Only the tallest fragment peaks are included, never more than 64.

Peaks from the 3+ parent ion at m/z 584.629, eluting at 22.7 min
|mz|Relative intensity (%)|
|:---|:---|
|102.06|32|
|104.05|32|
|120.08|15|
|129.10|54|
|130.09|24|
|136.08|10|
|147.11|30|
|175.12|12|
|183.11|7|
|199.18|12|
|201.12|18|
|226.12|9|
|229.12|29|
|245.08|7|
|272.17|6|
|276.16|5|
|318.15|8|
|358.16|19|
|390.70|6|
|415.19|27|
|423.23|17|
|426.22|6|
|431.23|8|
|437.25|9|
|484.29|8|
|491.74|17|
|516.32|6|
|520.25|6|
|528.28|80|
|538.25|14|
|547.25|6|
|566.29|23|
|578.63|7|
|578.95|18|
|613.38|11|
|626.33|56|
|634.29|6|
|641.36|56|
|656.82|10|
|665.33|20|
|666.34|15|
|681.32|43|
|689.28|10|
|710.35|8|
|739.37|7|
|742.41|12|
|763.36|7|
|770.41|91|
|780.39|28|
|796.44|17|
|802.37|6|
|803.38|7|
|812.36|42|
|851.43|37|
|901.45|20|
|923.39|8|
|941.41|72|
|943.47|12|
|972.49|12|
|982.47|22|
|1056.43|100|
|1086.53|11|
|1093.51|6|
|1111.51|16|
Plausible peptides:
1. REEIIEMANKDFEK | very high
Chemical formula: C75H122N20O26S | Explained intensity: 56% | Source protein: O-phosphoserine--tRNA(Cys) ligase (sepS, Q6LZE1) | Protein's organism: Methanococcus maripaludis | Order taken from the database: R1-E3
Fragment ions: y1 147.11, y2 276.16, y3 423.23, y4 538.25, y5 666.34, y6 780.39, y6 2+ 390.70, y7 851.43, y7 2+ 426.22, y8 982.47, y8 2+ 491.74, y9 1111.51, b3 415.19, b4 528.28, b5 641.36, b6 770.41, b7 901.45, b8 972.49, b9 1086.53, b11 2+ 665.33, b13 2+ 803.38, y1-H2O 129.10, y1-NH3 130.09, y4-H2O 520.25, y6-NH3 763.36, y9-H2O 1093.51, y9-H2O 2+ 547.25, b11-NH3 2+ 656.82, a6 742.41, prec-H2O 3+ 578.63, prec-NH3 3+ 578.95, imm(E) 102.06, imm(M) 104.05, imm(F) 120.08
Probable co-eluting peptide: IDEMDEYVR (2+), giving y1 175.12, b2 229.12, b3 358.16, y3 437.25, y4 566.29, y5 681.32, y6 812.36, y7 941.41, y8 1056.43

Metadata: The study covers Nitratidesulfovibrio vulgaris str. Hildenborough and Methanococcus maripaludis S2. The sample: treatment: monoculture; material: whole cells; medium: CCMA medium, anaerobic, 37 °C; time: stationary phase. Proteins were subjected to digestion with trypsin. The peptide ions were fragmented by HCD; the mass spectrometer was Orbitrap Exploris 480.